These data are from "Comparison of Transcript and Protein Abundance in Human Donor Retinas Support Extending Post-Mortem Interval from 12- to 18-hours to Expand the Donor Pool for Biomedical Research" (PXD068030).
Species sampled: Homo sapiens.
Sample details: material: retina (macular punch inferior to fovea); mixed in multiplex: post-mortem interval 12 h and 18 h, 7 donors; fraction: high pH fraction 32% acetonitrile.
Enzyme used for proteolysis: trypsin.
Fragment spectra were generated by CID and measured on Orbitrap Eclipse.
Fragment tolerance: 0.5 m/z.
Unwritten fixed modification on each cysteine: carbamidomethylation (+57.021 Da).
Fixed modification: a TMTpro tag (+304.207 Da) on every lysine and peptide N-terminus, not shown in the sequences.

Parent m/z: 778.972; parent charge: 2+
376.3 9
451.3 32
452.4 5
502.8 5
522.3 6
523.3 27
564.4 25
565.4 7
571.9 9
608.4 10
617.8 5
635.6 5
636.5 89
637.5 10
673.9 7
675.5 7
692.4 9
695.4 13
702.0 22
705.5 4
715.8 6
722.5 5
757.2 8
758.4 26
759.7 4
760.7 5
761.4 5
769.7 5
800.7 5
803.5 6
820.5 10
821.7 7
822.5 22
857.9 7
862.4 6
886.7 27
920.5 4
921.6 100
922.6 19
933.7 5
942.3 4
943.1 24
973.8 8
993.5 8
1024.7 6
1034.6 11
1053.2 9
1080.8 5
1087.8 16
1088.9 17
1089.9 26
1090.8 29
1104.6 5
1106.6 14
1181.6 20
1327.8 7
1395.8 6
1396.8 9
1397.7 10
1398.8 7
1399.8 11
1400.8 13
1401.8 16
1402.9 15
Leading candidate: AFIPEMLK
Certainty: 99%
Next best: none
Calculated monoisotopic mass: 1555.9293 Da; Explained intensity: 46%; Backbone bonds with an ion: 6 of 7; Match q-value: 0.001; Protein's organism: Homo sapiens; Order not shown by the fragments: P4-E5
Interpreted peaks: b1 = 376.3, y1 = 451.3, y1 isotope = 452.4, b2 = 523.3, y2 = 564.4, y2 isotope = 565.4, a3 = 608.4, b3 = 636.5, b3 isotope = 637.5, y3 = 695.4, a4 = 705.5, b5 = 862.4, y5 = 921.6, y5 isotope = 922.6, b6 = 993.5, y6 = 1034.6, b7 = 1106.6, y7 = 1181.6